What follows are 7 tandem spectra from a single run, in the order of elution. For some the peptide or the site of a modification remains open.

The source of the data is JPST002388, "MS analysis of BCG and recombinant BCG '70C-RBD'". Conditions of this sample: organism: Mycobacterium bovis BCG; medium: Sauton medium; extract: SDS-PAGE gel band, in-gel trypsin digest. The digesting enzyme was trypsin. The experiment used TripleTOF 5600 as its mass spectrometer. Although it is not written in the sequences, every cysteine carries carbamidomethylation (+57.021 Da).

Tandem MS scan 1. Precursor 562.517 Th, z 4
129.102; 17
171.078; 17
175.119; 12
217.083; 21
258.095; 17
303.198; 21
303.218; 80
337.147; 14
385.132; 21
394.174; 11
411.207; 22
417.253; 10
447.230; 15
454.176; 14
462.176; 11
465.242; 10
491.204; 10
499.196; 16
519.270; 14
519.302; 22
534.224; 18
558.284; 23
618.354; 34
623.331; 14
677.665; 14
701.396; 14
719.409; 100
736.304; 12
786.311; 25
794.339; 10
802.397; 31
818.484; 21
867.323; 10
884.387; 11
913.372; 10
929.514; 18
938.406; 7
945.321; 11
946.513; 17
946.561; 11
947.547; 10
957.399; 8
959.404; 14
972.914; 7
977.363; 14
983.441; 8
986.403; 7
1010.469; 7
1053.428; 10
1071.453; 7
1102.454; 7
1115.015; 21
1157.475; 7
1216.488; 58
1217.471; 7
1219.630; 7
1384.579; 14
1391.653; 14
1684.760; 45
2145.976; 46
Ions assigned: 175.119 -> y1 +R | 303.218 -> y2 +K | 519.302 -> y4 +TD | 618.354 -> y5 +V | 719.409 -> y6 +T | 818.484 -> y7 +V | 946.513 -> y8 +Q | 1219.630 -> y11 +SGE | 1391.653 -> y13 +GN(+0.98) | 802.397 -> y15²⁺ +PD | 677.665 -> y19³⁺ | 2145.976 -> y20 +D | 217.083 -> b2 +TD | 913.372 -> b9 | 972.914 -> b19²⁺ | 701.396 -> y6-H2O | 929.514 -> y8-NH3 | 465.242 -> y8-NH3²⁺ | 558.284 -> y10-NH3²⁺ | 499.196 -> b5-NH3 | 385.132 -> internal PDGN(+0.98)
Interpretation: TDGNQKPDGN(+0.98)SGEQVTVTDKR - 0.75; or TDGN(+0.98)QKPDGNSGEQVTVTDKR - 0.10
Positional isomers that this scan does not fully resolve.

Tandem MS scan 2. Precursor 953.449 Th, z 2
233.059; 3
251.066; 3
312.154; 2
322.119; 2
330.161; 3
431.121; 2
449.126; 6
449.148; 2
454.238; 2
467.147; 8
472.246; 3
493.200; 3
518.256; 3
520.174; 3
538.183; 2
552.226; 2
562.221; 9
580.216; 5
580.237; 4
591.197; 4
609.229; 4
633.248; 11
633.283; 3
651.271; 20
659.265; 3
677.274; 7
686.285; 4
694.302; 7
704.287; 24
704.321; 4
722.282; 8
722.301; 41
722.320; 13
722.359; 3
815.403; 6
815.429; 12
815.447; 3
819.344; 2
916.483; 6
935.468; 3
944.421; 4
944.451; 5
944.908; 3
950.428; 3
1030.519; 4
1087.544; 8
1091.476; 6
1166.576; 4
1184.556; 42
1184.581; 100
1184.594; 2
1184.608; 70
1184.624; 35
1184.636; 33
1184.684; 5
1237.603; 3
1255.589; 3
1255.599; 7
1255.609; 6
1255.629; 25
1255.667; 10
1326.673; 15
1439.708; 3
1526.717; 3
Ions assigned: 518.256 -> y4 | 815.429 -> y7 +PSL | 916.483 -> y8 +T | 1030.519 -> y9 +N | 1087.544 -> y10 +G | 1184.594 -> y11 +P | 1255.629 -> y12 +A | 1326.673 -> y13 +A | 251.066 -> b2 +SM(+31.99) | 467.147 -> b4 +SE | 580.237 -> b5 +L | 651.271 -> b6 +A | 722.301 -> b7 +A | 819.344 -> b8 +P | 1091.476 -> b11 +GNT | 1166.576 -> y11-H2O | 1237.603 -> y12-H2O | 233.059 -> b2-H2O | 449.126 -> b4-H2O | 562.221 -> b5-H2O | 633.248 -> b6-H2O | 704.287 -> b7-H2O | 694.302 -> a7 | 944.451 -> p-H2O²⁺ | 493.200 -> internal M(+31.99)SEL
Interpretation: SM(+31.99)SELAAPGNTPSLDEVR - 0.90
Elemental formula: C77H128N22O32S
Intensity explained: 35%
Order not shown by the fragments: S1-M2, S3-E4, P12-L14, D15-R18

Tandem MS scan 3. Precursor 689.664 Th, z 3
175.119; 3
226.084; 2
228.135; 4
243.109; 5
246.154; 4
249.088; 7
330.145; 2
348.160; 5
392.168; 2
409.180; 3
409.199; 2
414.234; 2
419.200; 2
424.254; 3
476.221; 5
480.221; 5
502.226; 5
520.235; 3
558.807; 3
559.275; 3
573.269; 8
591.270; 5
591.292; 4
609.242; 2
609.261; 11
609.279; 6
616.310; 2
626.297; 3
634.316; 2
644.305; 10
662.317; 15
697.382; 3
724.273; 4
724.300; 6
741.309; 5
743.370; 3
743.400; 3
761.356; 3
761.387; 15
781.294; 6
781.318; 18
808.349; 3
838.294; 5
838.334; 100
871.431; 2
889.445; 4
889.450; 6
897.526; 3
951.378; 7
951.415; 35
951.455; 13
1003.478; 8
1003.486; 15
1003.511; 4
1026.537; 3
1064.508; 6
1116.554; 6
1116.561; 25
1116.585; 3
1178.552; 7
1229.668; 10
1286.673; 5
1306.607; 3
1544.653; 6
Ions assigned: 175.119 -> y1 +R | 246.154 -> y2 +A | 409.180 -> y3 +M(+31.99) | 480.221 -> y4 +A | 609.261 -> y5 +E | 724.300 -> y6 +D | 781.318 -> y7 +G | 838.334 -> y8 +G | 951.415 -> y9 +L | 476.221 -> y9²⁺ | 1064.508 -> y10 +L | 1178.552 -> y11 +N | 1306.607 -> y12 +Q | 249.088 -> b2 +TM(+15.99) | 348.160 -> b3 +V | 419.200 -> b4 +A | 520.235 -> b5 +T | 591.270 -> b6 +A | 662.317 -> b7 +A | 761.387 -> b8 +V | 889.445 -> b9 +Q | 1003.486 -> b10 +N | 1116.561 -> b11 +L | 1229.668 -> b12 +L | 1286.673 -> b13 +G | 392.168 -> y3-NH3 | 330.145 -> b3-H2O | 502.226 -> b5-H2O | 573.269 -> b6-H2O | 644.305 -> b7-H2O | 697.382 -> b8-CH4SO | 743.370 -> b8-H2O | 871.431 -> b9-H2O | 634.316 -> a7 | 228.135 -> internal VQ | 243.109 -> internal QN
Interpretation: TM(+15.99)VATAAVQNLLGGDEAM(+31.99)AR - 0.90
Elemental formula: C83H143N25O32S2
Intensity explained: 75%
Order not shown by the fragments: T1-M2

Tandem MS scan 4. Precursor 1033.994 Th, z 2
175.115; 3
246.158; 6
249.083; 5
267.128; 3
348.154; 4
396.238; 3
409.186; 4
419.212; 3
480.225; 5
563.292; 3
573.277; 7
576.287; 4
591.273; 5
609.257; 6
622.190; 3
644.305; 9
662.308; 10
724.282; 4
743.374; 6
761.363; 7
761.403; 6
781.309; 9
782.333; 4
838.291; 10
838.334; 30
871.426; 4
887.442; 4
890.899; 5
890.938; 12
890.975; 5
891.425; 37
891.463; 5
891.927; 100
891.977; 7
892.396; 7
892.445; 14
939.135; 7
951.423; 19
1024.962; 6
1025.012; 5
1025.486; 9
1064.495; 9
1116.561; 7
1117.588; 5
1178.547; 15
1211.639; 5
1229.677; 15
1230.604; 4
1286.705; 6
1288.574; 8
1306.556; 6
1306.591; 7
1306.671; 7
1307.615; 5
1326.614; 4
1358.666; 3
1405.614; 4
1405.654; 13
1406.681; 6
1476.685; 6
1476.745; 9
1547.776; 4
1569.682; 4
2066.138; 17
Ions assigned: 175.115 -> y1 +R | 246.158 -> y2 +A | 409.186 -> y3 +M(+31.99) | 480.225 -> y4 +A | 609.257 -> y5 +E | 724.282 -> y6 +D | 781.309 -> y7 +G | 838.334 -> y8 +G | 951.423 -> y9 +L | 1064.495 -> y10 +L | 1178.547 -> y11 +N | 1306.591 -> y12 +Q | 1405.654 -> y13 +V | 1476.685 -> y14 +A | 1547.776 -> y15 +A | 249.083 -> b2 +TM(+15.99) | 348.154 -> b3 +V | 419.212 -> b4 +A | 591.273 -> b6 +TA | 662.308 -> b7 +A | 761.403 -> b8 +V | 1116.561 -> b11 +QNL | 1229.677 -> b12 +L | 1286.705 -> b13 +G | 1288.574 -> y12-H2O | 573.277 -> b6-H2O | 644.305 -> b7-H2O | 743.374 -> b8-H2O | 871.426 -> b9-H2O | 1211.639 -> b12-H2O | 1326.614 -> b14-NH3 | 1025.012 -> p-H2O²⁺ | 1025.486 -> p-NH3²⁺ | 1307.615 -> y12 M+1 | 1406.681 -> y13 M+1
Interpretation: TM(+15.99)VATAAVQNLLGGDEAM(+31.99)AR - 0.90
Elemental formula: C83H143N25O32S2
Intensity explained: 47%
Order not shown by the fragments: T1-M2

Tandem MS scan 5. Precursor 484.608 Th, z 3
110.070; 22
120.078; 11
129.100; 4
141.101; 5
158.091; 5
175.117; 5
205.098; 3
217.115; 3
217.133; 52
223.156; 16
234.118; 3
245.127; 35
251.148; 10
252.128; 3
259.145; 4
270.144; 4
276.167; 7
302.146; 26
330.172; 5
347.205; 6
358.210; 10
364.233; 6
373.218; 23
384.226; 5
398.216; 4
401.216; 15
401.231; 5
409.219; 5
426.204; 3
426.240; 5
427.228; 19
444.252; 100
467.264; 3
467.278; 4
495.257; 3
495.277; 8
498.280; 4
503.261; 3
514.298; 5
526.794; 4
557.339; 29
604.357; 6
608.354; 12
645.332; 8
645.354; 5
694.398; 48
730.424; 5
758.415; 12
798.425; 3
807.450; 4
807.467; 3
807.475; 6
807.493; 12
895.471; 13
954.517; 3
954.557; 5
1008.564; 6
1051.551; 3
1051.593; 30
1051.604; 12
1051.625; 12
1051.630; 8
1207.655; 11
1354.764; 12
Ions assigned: 175.117 -> y1 +R | 276.167 -> y2 +T | 347.205 -> y3 +A | 444.252 -> y4 +P | 557.339 -> y5 +I | 694.398 -> y6 +H | 807.475 -> y7 +I | 954.557 -> y8 +F | 1051.604 -> y9 +P | 384.226 -> y10³⁺ +V | 1207.655 -> y11 +G | 604.357 -> y11²⁺ | 1354.764 -> y12 +F | 245.127 -> b2 +PF | 302.146 -> b3 +G | 401.216 -> b4 +V | 498.280 -> b5 +P | 645.332 -> b6 +F | 758.415 -> b7 +I | 895.471 -> b8 +H | 1008.564 -> b9 +I | 158.091 -> y1-NH3 | 259.145 -> y2-NH3 | 330.172 -> y3-NH3 | 426.240 -> y4-H2O | 427.228 -> y4-NH3 | 217.133 -> a2 | 373.218 -> a4 | 730.424 -> a7 | 205.098 -> internal FG | 223.156 -> internal IH-CO | 251.148 -> internal IH | 270.144 -> internal PAT | 358.210 -> internal PFI | 364.233 -> internal IHI | 398.216 -> internal FIH | 495.277 -> internal PFIH | 608.354 -> internal PFIHI | 110.070 -> immonium H | 120.078 -> immonium F
Interpretation: PFGVPFIHIPATR - 0.99
Elemental formula: C71H106N18O15
Intensity explained: 81%
Order not shown by the fragments: none

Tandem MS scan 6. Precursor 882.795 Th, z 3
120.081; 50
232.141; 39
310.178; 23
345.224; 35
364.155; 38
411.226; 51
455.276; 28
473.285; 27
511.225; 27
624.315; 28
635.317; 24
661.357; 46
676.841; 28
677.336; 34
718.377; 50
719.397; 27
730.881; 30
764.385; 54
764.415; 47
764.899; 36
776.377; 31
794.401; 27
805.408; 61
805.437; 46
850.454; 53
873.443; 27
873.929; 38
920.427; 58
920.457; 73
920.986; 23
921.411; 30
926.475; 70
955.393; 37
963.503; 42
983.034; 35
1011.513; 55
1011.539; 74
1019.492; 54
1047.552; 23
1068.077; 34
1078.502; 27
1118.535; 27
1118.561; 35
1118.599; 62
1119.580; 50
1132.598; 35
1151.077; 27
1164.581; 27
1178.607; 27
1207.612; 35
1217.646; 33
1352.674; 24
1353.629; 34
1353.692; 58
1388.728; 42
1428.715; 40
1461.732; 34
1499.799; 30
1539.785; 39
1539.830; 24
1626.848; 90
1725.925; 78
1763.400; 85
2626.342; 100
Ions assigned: 232.141 -> y2 +GR | 345.224 -> y3 +L | 473.285 -> y4 +Q | 661.357 -> y6 +ST | 718.377 -> y7 +G | 805.408 -> y8 +S | 920.457 -> y9 +D | 1019.492 -> y10 +V | 1118.561 -> y11 +V | 1217.646 -> y12 +V | 1539.785 -> y16 | 926.475 -> y19²⁺ +AQL | 983.034 -> y20²⁺ +I | 1011.539 -> y21²⁺ +G | 1068.077 -> y22²⁺ +L | 1132.598 -> y23²⁺ +E | 511.225 -> b4 | 624.315 -> b5 +L | 794.401 -> b7 +GI | 1428.715 -> b14 | 764.415 -> b15²⁺ +V | 1626.848 -> b16 +V | 1725.925 -> b17 +V | 920.986 -> b18²⁺ +D | 1151.077 -> b23²⁺ | 1207.612 -> b24²⁺ +L | 455.276 -> y4-H2O | 364.155 -> b3-H2O | 776.377 -> b7-H2O | 1078.502 -> b22-NH3²⁺ | 120.081 -> immonium F | 1119.580 -> y11 M+1
Interpretation: FSFELGIAQLGGHAVVVDSGSTQLGR selected as M+1 - 0.99
Elemental formula: C117H185N33O37
Intensity explained: 52%
Order not shown by the fragments: F1-F3, A8-L10, G11-A14, S21-T22, G25-R26

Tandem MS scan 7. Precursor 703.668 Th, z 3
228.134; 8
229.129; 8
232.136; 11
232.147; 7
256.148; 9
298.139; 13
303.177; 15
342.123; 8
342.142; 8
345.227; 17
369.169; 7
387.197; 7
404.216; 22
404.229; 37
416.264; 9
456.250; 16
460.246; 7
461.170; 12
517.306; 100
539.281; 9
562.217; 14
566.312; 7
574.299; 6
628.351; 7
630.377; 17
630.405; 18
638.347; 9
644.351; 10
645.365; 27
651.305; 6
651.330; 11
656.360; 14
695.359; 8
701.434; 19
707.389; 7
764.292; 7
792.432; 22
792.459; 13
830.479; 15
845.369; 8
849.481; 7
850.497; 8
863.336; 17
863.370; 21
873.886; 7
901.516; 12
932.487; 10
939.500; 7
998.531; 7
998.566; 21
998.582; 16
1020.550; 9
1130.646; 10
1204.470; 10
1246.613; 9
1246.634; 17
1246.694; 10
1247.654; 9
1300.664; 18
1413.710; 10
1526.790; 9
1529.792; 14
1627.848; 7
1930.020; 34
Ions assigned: 232.136 -> y2 +GR | 345.227 -> y3 +L | 416.264 -> y4 +A | 517.306 -> y5 +T | 645.365 -> y6 +Q | 792.432 -> y7 +F | 1020.550 -> y9 +DI | 1246.634 -> y11 +PE | 764.292 -> b6 | 863.370 -> b7 +V | 1204.470 -> b10 +PED | 628.351 -> y6-NH3 | 566.312 -> y10-H2O²⁺ | 845.369 -> b7-H2O | 342.123 -> internal PED | 1247.654 -> y11 M+1
Interpretation: TPM(+31.99)TDWVPEDIFQTALGR - 0.45; or TPMTDW(+31.99)VPEDIFQTALGR - 0.45
Positional isomers that this scan does not fully resolve.